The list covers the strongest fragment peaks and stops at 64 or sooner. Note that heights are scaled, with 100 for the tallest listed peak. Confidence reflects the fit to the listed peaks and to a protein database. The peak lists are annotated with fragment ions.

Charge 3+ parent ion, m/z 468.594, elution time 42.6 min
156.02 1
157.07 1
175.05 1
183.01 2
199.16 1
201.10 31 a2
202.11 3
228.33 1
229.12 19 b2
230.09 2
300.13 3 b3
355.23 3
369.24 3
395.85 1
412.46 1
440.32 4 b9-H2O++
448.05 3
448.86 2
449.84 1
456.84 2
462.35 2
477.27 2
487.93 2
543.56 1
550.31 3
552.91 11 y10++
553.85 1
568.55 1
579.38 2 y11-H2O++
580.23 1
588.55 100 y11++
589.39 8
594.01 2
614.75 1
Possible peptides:
1. DIASQVSVPGFRK | very likely, 90%
Chemical formula: C62H102N18O19; Calculated mass: 1402.7569 Da; Intensity explained: 77%; Source protein: Trigger factor (tig, U1FFQ4); Measured neutral mass: 1402.760 Da; Order not fixed by the main ion series: D1-I2, S4-K13

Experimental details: Organism(s): Cutibacterium granulosum DSM 20700. The proteins were cleaved with trypsin. The instrument in this experiment was Orbitrap Fusion Lumos; ions were fragmented by CID. Fragments were measured at unit resolution, so match them within 0.5 m/z.